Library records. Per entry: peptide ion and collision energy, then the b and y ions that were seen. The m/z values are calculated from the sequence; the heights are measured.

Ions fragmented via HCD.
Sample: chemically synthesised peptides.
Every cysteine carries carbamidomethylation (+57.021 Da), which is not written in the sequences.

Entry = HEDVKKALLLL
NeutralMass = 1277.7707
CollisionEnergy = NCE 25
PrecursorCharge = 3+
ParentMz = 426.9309
132.102|39 = y1
245.186|13 = y2
267.109|8 = b2
369.201|2 = b6^2
382.136|38 = b3
404.719|3 = b7^2
449.328|27 = y8^2
461.261|14 = b8^2
481.204|4 = b4
517.803|84 = b9^2
574.345|100 = b10^2
609.299|2 = b5
670.486|3 = y6
808.431|1 = b7
921.515|2 = b8
END

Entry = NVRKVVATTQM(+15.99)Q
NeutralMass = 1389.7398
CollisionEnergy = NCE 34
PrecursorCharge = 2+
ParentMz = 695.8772
147.076|40 = y1
214.119|6 = b2
294.112|100 = y2
370.220|11 = b3
384.248|1 = b7^2
422.170|11 = y3
434.772|2 = b8^2
485.296|5 = b9^2
498.315|12 = b4
523.218|8 = y4
549.325|15 = b10^2
597.383|26 = b5
622.843|9 = b11^2
695.303|4 = y6
696.452|36 = b6
767.489|34 = b7
794.371|2 = y7
868.536|20 = b8
969.584|20 = b9
1097.643|40 = b10
1177.636|1 = y10
1244.678|4 = b11
END

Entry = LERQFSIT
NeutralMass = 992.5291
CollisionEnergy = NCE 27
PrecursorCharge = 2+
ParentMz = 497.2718
120.066|50 = y1
233.150|14 = y2
243.134|4 = b2
381.201|21 = b6^2
399.235|6 = b3
437.743|5 = b7^2
527.294|6 = b4
674.362|18 = b5
751.410|12 = y6
761.394|100 = b6
874.478|67 = b7
880.452|4 = y7
END

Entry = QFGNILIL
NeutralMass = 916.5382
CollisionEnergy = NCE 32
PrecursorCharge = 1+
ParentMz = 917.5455
245.186|8 = y2
276.134|44 = b2
333.156|28 = b3
447.199|100 = b4
560.283|64 = b5
673.367|72 = b6
786.451|20 = b7
END

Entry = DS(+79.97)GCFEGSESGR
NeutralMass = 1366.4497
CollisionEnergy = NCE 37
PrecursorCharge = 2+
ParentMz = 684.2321
175.119|9 = y1
232.140|5 = y2
283.033|2 = b2
319.172|22 = y3
448.215|8 = y4
535.247|14 = y5
592.269|100 = y6
721.311|68 = y7
868.380|79 = y8
1028.410|13 = y9
1085.432|4 = y10
END

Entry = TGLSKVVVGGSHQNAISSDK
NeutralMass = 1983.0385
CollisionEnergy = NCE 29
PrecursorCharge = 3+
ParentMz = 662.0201
147.113|43 = y1
159.076|14 = b2
262.140|14 = y2
272.160|14 = b3
359.193|29 = b4
436.204|43 = y4
500.246|29 = y9^2
561.817|14 = b12^2
586.356|29 = b6
600.784|43 = y12^2
625.846|14 = b13^2
650.318|71 = y13^2
682.868|29 = b14^2
699.852|57 = y14^2
718.386|43 = b15^2
734.368|29 = y7
749.386|100 = y15^2
774.928|14 = b16^2
813.434|43 = y16^2
856.950|57 = y17^2
862.427|43 = y8
919.474|14 = b19^2
1200.560|14 = y12
END

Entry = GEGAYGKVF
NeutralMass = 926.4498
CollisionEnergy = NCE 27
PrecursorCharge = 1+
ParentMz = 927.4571
244.093|7 = b3
315.130|10 = b4
393.250|12 = y3
450.271|18 = y4
478.193|15 = b5
535.215|8 = b6
613.334|14 = y5
663.310|31 = b7
741.393|12 = y7
762.378|100 = b8
END

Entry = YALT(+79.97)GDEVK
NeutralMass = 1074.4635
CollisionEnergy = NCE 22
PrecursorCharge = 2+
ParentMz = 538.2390
147.113|13 = y1
235.108|94 = b2
246.181|23 = y2
348.192|14 = b3
375.224|7 = y3
421.189|37 = y7^2
456.707|13 = y8^2
490.251|5 = y4
547.272|38 = y5
586.227|2 = b5
701.254|6 = b6
728.286|33 = y6
830.297|12 = b7
841.370|100 = y7
912.407|40 = y8
929.365|5 = b8
END

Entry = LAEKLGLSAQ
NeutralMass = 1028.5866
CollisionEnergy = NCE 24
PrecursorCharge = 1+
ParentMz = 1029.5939
185.128|2 = b2
305.146|1 = y3
314.171|7 = b3
442.266|25 = b4
475.251|3 = y5
555.350|57 = b5
588.335|25 = y6
612.372|27 = b6
716.430|20 = y7
725.456|100 = b7
812.488|55 = b8
845.473|14 = y8
883.525|85 = b9
916.510|3 = y9
END

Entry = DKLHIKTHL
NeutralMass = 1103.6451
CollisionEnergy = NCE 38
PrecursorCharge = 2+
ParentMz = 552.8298
132.102|20 = y1
244.129|58 = b2
269.161|100 = y2
357.213|45 = b3
370.208|53 = y3
374.727|66 = y6^2
431.269|13 = y7^2
487.283|27 = b8^2
494.272|38 = b4
495.316|12 = y8^2
498.303|75 = y4
607.356|22 = b5
611.388|48 = y5
748.446|76 = y6
861.531|22 = y7
END

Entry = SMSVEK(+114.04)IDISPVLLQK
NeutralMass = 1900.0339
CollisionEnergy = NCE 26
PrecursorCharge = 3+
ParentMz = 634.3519
147.113|9 = y1
219.080|27 = b2
275.171|5 = y2
306.112|11 = b3
349.234|36 = y6^2
388.255|7 = y3
392.750|24 = y7^2
405.180|5 = b4
501.340|10 = y4
502.740|7 = b8^2
534.223|4 = b5
559.282|14 = b9^2
600.408|7 = y5
602.798|12 = b10^2
684.417|13 = y11^2
697.461|100 = y6
748.938|26 = y12^2
776.361|9 = b6
784.493|59 = y7
798.472|12 = y13^2
841.988|73 = y14^2
889.445|12 = b7
897.577|15 = y8
1004.472|28 = b8
1012.604|28 = y9
1117.556|9 = b9
1125.688|11 = y10
1204.588|5 = b10
END

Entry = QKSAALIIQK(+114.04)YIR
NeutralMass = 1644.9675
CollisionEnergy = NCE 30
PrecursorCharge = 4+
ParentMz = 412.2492
175.119|40 = y1
243.637|3 = b5^2
257.161|4 = b2
288.203|35 = y2
300.179|4 = b6^2
344.193|5 = b3
347.206|8 = y4^2
411.235|15 = y5^2
415.230|4 = b4
451.266|75 = y3
467.777|44 = y6^2
486.267|21 = b5
524.319|9 = y7^2
580.861|2 = y8^2
599.351|36 = b6
693.404|89 = y4
695.414|23 = y11^2
712.435|10 = b7
821.463|100 = y5
934.547|32 = y6
1047.631|3 = y7
END